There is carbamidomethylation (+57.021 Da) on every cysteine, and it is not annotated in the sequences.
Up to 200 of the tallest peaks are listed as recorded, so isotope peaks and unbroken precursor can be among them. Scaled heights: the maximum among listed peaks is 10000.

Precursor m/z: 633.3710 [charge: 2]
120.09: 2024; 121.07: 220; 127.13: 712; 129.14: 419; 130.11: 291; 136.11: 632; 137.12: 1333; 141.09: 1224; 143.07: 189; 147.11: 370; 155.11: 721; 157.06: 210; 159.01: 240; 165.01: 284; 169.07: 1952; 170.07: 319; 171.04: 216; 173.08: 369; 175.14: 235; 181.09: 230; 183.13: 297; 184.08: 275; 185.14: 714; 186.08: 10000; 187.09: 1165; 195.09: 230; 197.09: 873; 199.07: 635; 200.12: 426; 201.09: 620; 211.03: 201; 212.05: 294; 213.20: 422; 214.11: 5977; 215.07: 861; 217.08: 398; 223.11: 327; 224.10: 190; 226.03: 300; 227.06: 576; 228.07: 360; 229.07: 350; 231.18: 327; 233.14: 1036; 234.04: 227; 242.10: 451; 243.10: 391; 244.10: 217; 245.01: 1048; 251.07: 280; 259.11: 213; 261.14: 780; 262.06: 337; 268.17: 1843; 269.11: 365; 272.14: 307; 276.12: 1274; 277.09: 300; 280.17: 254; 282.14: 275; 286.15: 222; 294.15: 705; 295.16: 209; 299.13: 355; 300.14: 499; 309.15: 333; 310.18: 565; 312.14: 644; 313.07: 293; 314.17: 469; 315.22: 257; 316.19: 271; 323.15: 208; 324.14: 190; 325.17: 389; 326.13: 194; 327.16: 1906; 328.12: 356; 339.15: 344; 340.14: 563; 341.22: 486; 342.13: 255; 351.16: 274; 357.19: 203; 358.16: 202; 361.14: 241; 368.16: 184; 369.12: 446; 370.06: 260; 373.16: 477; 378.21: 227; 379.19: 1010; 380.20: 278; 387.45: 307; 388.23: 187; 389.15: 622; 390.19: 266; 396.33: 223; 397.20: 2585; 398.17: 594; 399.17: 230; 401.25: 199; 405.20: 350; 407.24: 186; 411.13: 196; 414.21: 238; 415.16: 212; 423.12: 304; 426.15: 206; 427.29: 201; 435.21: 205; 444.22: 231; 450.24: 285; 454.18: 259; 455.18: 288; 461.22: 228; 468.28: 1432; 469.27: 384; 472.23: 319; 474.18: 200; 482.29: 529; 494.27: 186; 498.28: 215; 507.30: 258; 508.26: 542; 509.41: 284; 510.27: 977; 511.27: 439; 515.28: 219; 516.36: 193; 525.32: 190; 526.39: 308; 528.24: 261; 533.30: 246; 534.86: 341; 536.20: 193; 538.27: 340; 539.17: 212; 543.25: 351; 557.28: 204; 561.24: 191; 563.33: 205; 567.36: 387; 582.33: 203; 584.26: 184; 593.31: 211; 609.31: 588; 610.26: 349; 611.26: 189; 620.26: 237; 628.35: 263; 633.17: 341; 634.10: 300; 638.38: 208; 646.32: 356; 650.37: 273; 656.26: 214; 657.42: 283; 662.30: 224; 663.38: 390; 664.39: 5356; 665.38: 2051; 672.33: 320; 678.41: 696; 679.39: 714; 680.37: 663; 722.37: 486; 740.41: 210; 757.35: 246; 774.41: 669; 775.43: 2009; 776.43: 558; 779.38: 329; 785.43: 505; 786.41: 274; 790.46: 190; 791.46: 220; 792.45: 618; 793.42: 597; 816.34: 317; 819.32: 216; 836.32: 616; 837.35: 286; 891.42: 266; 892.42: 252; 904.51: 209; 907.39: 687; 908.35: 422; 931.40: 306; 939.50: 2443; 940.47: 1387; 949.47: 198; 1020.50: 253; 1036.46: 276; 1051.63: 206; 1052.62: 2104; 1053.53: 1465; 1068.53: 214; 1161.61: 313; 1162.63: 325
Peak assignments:
y1 +K(+8.01): 155.11
y2 +L: 268.17
y3 +E: 397.20
y4 +A: 468.28
y6 +PV: 664.39
y7 +Q: 792.45
y8 +F: 939.50
y9 +I: 1052.62
b2 +NV: 214.11
b3 +I: 327.16
y1-H2O: 137.12
y3-H2O: 379.19
y7-H2O: 774.41
y7-NH3: 775.43
b2-NH3: 197.09
b3-H2O: 309.15
b3-NH3: 310.18
b5-H2O: 584.26
a2: 186.08
immonium F: 120.09
y3 M+1: 398.17
y4 M+1: 469.27
y6 M+1: 665.38
y7-NH3 M+1: 776.43
y8 M+1: 940.47
y9 M+1: 1053.53
Possible identities:
* NVIFQPVAELK(+8.01), 0.99
Formula: C53[13C]6H96N12[15N]2O16 | Monoisotopic mass: 1264.7271 Da | Mass error: +0.3 ppm | Explained intensity: 44% | Bond coverage: 8 of 10 | Precursor neutral mass: 1264.727 Da | Order taken from the database: N1-V2, P6-V7

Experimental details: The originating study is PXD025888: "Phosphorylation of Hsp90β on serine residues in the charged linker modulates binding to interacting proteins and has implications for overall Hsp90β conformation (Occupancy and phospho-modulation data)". The biological material was derived from Homo sapiens. Tandem mass spectra were obtained on Orbitrap Fusion. MS2 resolution: low (0.5 m/z tolerance).